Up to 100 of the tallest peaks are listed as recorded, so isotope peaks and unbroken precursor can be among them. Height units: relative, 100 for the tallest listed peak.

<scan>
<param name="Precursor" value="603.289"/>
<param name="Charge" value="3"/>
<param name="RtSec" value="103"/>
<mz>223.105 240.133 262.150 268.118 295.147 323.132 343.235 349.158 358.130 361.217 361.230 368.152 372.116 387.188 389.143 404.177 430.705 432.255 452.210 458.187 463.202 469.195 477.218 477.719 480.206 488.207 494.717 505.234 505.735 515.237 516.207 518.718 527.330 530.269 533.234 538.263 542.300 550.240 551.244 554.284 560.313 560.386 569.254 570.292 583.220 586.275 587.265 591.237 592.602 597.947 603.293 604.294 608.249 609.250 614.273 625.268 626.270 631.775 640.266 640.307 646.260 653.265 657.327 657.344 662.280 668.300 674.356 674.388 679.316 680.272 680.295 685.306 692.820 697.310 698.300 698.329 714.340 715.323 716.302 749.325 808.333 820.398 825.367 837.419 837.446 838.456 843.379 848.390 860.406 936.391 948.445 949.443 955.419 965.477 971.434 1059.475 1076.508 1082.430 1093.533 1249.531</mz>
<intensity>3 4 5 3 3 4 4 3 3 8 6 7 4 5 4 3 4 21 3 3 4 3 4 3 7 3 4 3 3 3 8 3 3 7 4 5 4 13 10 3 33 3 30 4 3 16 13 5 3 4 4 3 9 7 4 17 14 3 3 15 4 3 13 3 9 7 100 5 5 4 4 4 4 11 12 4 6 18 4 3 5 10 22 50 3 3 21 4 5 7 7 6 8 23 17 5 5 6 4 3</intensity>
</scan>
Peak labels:
ion	m/z
y2 +SR	262.150
y3 +V	361.217
y4 +A	432.255
y5 +Q	560.313
y6 +N	674.356
y7 +Y	837.419
y8 +Q	965.477
y9 +Q	1093.533
b3 +EKE	387.188
b5 +EA	587.265
b6 +Q	715.323
b7 +Q	843.379
b8 +Q	971.434
y5-H2O	542.300
y6-NH3	657.327
y7-NH3	820.398
y8-NH3	948.445
y9-NH3	1076.508
y9-H2O++	538.263
b2-H2O	240.133
b5-H2O	569.254
b6-H2O	697.310
b6-NH3	698.300
b6-H2O++	349.158
b7-H2O	825.367
b8-H2O++	477.218
b11-NH3++	680.295
internal-EEAQ	458.187
b8-H2O++ iso1	477.719
y8-NH3 iso1	949.443
Proposed sequence: EKEEAQQQYNQAVSR
Reliability: 99%
Competing matches: none in contention
Mods: none; Molecular formula: C74H118N24O29; Monoisotopic mass: 1806.8497 Da; Matched intensity: 56%; Backbone bonds with an ion: 10 of 14; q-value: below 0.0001; Stretches of unproven order: E1-E3, E4-A5, S14-R15

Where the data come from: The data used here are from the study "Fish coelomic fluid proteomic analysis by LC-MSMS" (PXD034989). Cleavage enzyme: trypsin. Instrument = timsTOF Pro.